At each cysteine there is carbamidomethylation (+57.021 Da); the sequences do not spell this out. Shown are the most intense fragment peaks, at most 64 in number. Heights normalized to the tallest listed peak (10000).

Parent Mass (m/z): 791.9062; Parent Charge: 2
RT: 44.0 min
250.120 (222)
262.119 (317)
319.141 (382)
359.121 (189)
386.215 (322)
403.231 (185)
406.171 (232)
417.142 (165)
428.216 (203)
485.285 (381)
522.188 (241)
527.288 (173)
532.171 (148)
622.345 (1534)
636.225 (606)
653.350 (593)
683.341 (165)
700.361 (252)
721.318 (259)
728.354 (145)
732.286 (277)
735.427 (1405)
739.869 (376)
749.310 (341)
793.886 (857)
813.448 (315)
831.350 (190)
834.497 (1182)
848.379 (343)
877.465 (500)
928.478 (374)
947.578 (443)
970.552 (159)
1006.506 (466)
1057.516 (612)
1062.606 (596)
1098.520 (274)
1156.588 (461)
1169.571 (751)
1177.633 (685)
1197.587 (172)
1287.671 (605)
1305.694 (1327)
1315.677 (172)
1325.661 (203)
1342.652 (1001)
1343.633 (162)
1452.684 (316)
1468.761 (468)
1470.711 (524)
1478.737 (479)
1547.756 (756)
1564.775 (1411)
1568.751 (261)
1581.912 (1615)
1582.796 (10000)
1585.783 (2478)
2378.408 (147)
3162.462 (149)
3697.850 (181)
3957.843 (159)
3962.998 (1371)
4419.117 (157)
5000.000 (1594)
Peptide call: NYQDDIVLHVNPR
Confidence: 99%
Modifications: none
Chemical formula: C69H107N21O22
Share of listed intensity explained: 53%
Order not fixed by the main ion series: N11-R13
Peak assignments: a2 (250.120); QDD internal (359.121); y3 (386.215); b3 (406.171); y4 (485.285); y5 (622.345); b5 (636.225); y11^2+ (653.350); a6 (721.318); b6-NH3 (732.286); y6 (735.427); b6 (749.310); b7-NH3 (831.350); y7 (834.497); b7 (848.379); y8 (947.578); y9 (1062.606); b9 (1098.520); y10 (1177.633); b10 (1197.587); y11-H2O (1287.671); y11 (1305.694); y12 (1468.761); parent (1582.796)

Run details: Species sampled: Adineta vaga. Bdelloid rotifer Adineta vaga was exposed to X-ray radiation and its soluble proteome was compared with non-irradiated animals at several times after irradiation. The aim was to find proteins induced by ionizing radiation, such as a horizontally acquired DNA ligase. The sample: material: whole animal soluble protein extract. The digest was prepared with trypsin. MS instrument: timsTOF Pro.